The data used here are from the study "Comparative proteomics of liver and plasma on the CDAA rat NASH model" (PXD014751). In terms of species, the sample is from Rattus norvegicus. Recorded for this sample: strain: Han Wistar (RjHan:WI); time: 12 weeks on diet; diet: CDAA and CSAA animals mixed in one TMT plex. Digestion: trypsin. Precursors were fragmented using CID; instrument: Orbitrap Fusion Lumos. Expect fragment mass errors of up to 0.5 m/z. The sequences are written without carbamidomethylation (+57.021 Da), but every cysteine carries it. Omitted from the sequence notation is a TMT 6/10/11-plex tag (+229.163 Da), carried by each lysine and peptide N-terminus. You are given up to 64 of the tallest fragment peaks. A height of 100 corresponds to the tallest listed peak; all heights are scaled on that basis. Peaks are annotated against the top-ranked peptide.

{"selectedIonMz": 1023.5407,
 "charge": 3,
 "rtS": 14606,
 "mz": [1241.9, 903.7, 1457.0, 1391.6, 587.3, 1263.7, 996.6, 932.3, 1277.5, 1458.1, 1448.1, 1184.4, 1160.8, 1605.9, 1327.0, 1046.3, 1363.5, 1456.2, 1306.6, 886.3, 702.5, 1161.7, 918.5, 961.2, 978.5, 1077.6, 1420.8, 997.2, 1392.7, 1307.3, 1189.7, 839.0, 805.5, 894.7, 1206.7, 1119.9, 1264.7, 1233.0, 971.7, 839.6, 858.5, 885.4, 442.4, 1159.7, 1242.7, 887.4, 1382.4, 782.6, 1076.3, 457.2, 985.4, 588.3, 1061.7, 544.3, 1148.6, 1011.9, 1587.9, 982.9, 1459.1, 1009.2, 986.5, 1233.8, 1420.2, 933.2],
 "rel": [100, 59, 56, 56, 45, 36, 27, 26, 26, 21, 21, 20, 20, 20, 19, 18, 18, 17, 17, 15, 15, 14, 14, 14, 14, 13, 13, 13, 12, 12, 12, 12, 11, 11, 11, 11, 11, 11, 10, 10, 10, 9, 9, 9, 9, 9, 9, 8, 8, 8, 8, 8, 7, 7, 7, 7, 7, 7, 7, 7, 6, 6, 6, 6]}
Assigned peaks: {"587.3": "y5", "702.5": "y6", "978.5": "y8", "1077.6": "y9", "1206.7": "y10", "782.6": "y11(2+)", "839.0": "y12(2+)", "903.7": "y13(2+)", "961.2": "y14(2+)", "1076.3": "y16(2+)", "1189.7": "y18(2+)", "1306.6": "y20(2+)", "1363.5": "y21(2+)", "457.2": "b2", "544.3": "b3", "805.5": "b5", "918.5": "b6", "1148.6": "b8", "932.3": "b12(2+)", "996.6": "b13(2+)", "1046.3": "b14(2+)", "1119.9": "b15(2+)", "1184.4": "b16(2+)", "1241.9": "b17(2+)", "1277.5": "b18(2+)", "1327.0": "b19(2+)", "1391.6": "b20(2+)", "1448.1": "b21(2+)", "894.7": "y13-H2O(2+)", "1382.4": "b20-H2O(2+)", "588.3": "y5 M+1"}
Putative peptide: NLSFNITEDELKEVFEDAVEIR, probability 0.99
PTMs: only the fixed ones
Chemical formula: C131[13C]8H220N30[15N]2O45
Theoretical neutral mass: 3067.6119 Da
Mass error: -3.8 ppm
Share of listed intensity explained: 61%
Bond coverage: 20 of 21
Neutral mass: 3067.600 Da